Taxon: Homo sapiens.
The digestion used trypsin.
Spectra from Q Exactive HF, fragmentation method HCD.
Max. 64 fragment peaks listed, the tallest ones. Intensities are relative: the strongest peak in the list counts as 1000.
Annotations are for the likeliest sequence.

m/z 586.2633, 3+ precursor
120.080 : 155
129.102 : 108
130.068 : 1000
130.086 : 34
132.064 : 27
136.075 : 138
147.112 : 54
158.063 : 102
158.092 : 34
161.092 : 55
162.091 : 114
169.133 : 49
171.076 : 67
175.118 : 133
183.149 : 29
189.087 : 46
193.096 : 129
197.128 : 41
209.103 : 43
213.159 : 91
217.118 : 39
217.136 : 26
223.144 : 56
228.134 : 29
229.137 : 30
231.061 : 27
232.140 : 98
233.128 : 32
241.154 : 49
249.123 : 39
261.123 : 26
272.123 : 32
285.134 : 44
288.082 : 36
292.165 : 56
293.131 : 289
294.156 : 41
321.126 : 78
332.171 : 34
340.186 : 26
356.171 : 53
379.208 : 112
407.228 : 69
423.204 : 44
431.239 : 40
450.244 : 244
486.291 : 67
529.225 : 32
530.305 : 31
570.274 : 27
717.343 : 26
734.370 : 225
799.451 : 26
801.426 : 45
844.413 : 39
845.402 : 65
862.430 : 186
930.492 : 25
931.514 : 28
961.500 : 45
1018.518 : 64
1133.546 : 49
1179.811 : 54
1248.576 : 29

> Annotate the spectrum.
mz,ion
120.080,imm(F)
130.068,a1
136.075,imm(Y)
158.063,b1
158.092,y1-17
161.092,internal-ST-28
171.076,internal-ST-18
175.118,y1
189.087,internal-ST
209.103,internal-HA
228.134,internal-VQ
231.061,internal-DD
232.140,y2
272.123,internal-DGV
285.134,internal-FH
288.082,internal-DDG
293.131,a2
294.156,y5^2
321.126,b2
356.171,internal-FHA
379.208,y3
423.204,y7-17^2
450.244,y4
570.274,y5-17
717.343,y6-17
734.370,y6
845.402,y7-17
862.430,y7
961.500,y8
1018.518,y9
1133.546,y10
1248.576,y11

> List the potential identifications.
1. (+26.02)-MYSTDDGVQFHAFGR (high, 90%)

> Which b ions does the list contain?
b1 and b2.

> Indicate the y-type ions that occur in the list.
y1, y2, y3, y4, y5, y6, y7, y8, y9, y10 and y11.

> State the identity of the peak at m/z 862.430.
mz=862.430; ion=y7; description=the last 7 residues (QFHAFGR), charge 1+

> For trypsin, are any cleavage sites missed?
No site was missed.